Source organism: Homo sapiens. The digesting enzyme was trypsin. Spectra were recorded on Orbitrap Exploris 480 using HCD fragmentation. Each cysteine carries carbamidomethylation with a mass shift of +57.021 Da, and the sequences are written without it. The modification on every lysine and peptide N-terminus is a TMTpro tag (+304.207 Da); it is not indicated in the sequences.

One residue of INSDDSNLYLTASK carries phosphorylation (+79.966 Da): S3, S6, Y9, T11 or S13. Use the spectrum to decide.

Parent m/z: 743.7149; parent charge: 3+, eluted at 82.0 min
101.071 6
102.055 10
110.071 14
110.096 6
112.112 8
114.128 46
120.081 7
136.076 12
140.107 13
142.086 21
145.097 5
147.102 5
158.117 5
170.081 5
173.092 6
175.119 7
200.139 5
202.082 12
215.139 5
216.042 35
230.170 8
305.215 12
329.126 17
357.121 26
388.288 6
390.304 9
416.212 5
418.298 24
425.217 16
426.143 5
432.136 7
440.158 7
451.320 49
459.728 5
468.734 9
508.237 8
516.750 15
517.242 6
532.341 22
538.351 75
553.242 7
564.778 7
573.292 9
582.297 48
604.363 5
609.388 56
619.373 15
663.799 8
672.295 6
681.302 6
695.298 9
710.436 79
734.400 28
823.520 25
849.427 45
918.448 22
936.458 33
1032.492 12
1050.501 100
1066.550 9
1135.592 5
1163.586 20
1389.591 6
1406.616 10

Localized to Y9: INSDDSNLY[Phospho]LTASK. A fit to y4 at 710.436, y5 at 823.520 and b9 at 1406.616 is obtained with Y9 and not with T11. The observation of b6 at 936.458, b7 at 1050.501 and b8 at 1163.586 is consistent with Y9 and inconsistent with S6. ion(s): y2 at 538.351, y3 at 609.388 and y4 at 710.436 | fits: Y9 | does not fit: S13.

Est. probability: 99%
Fragment annotation: 451.32 (y1), 538.35 (y2), 609.39 (y3), 710.44 (y4), 823.52 (y5), 1066.55 (y6), 418.30 (b1), 532.34 (b2), 619.37 (b3), 734.40 (b4), 849.43 (b5), 936.46 (b6), 1050.50 (b7), 1163.59 (b8), 1406.62 (b9), 918.45 (b6-H2O), 1032.49 (b7-H2O), 1389.59 (b9-NH3), 390.30 (a1), 1135.59 (a8), 145.10 (TA-CO internal), 173.09 (TA internal), 202.08 (NS internal), 215.14 (LT internal), 329.13 (LY[Phospho]-CO internal), 357.12 (LY[Phospho] internal), 432.14 (NSDD internal), 136.08 (Y immonium), 216.04 (Y(ph) immonium), 305.22 (whole tag)